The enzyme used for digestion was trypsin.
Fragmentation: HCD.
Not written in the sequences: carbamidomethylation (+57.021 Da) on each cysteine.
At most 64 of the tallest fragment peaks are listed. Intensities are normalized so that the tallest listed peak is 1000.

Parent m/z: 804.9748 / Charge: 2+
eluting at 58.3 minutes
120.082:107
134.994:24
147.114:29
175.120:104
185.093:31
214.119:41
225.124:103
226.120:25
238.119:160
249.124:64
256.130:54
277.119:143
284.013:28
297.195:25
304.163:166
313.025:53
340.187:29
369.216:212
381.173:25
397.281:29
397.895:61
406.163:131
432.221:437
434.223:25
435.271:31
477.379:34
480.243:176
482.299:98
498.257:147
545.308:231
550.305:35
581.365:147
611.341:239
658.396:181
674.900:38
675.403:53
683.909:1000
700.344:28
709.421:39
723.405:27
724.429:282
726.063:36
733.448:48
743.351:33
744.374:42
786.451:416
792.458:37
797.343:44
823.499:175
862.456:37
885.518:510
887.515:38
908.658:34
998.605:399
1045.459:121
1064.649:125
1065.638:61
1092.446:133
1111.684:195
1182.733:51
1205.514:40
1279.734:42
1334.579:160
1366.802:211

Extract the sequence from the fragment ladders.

Converting the precursor at m/z 804.9748 (2+) to neutral mass gives 1607.935 Da.

Reading the y ions from the C-terminus, with water plus a proton (19.018) as the start:
y1 175.120: +156.102 = R
y2 304.163: +129.043 = E
y3 432.221: +128.058 = Q
y4 545.308: +113.087 = L/I
y5 658.396: +113.088 = L/I
y6 786.451: +128.055 = Q
y7 885.518: +99.067 = V
y8 998.605: +113.087 = L/I
y9 1111.684: +113.079 = L/I
y10 1182.733: +71.049 = A
y12 1366.802: +184.069 = a gap, perhaps P + S
From the final y ion to the whole peptide (MH+): 242.14 = a gap, perhaps E + L/I, or K + N

b ions: N-terminus first, starting mass one proton (1.007):
b ion 340.187: +339.180 = residues not identified by this step
b ion 498.257: +158.070 = a gap, perhaps A + S, or G + T
b ion 611.341: +113.084 = L/I
b ion 724.429: +113.088 = L/I
b ion 823.499: +99.070 = V
b ion 1064.649: +241.150 = a gap, perhaps L/I + Q

From b 340.187, y 1366.802 and the neutral mass: 97.04 = P
From b 340.187, y 1182.733 and the neutral mass: 87.03 = S

These steps get as far as <242.14>PSALLVQLLQER, leaving the gaps open. Read L as L or I.

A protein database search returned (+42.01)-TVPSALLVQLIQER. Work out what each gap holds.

(+42.01)-TV weighs 242.127, for the gap of 242.14.
Its calculated mass is 1607.925 Da, and the precursor gives 1607.935.

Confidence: almost certain, 99%
Peak annotations: 175.120: y(1) | 185.093: internal PS | 225.124: b(2)-H2O | 238.119: internal PSA-H2O | 256.130: internal PSA | 304.163: y(2) | 340.187: b(3) | 369.216: internal PSAL | 397.281: internal ALLV | 432.221: y(3) | 480.243: b(5)-H2O | 482.299: internal PSALL | 498.257: b(5) | 545.308: y(4) | 581.365: internal PSALLV | 611.341: b(6) | 658.396: y(5) | 674.900: y(12)-H2O++ | 675.403: y(12)-NH3++ | 683.909: y(12)++ | 724.429: b(7) | 733.448: y(13)++ | 786.451: y(6) | 823.499: b(8) | 885.518: y(7) | 998.605: y(8) | 1064.649: b(10) | 1111.684: y(9) | 1182.733: y(10) | 1366.802: y(12)